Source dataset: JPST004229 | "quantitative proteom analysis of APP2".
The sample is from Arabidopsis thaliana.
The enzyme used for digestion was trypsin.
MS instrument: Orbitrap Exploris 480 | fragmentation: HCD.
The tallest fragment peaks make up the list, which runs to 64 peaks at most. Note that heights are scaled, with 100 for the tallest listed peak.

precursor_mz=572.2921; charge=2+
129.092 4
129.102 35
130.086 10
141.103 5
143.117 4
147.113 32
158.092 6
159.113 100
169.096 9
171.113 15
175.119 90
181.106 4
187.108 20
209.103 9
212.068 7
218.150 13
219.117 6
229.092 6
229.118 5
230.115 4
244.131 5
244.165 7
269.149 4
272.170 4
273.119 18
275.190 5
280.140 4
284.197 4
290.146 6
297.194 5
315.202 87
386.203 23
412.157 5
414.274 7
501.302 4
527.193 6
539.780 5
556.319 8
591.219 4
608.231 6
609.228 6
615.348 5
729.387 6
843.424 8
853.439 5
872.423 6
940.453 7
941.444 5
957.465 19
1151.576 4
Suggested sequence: SVNNNNSVPAK
Match probability: 0.99
Next best: none in contention
Elemental formula: C46H78N16O18
Calculated monoisotopic mass: 1142.5680 Da
Matched intensity: 55%
Cleavages seen: 9 of 10
Termini: one end was not made by the enzyme
Peak identities: 159.113 a2, 315.202 y3, 129.102 y1-H2O, 147.113 y1, 187.108 b2, 957.465 y9, 218.150 y2, 130.086 y1-NH3, 169.096 b2-H2O, 843.424 y8, 414.274 y4, 940.453 y9-NH3, 729.387 y7, 229.092 internal-NN, 615.348 y6, 297.194 y3-H2O, 501.302 y5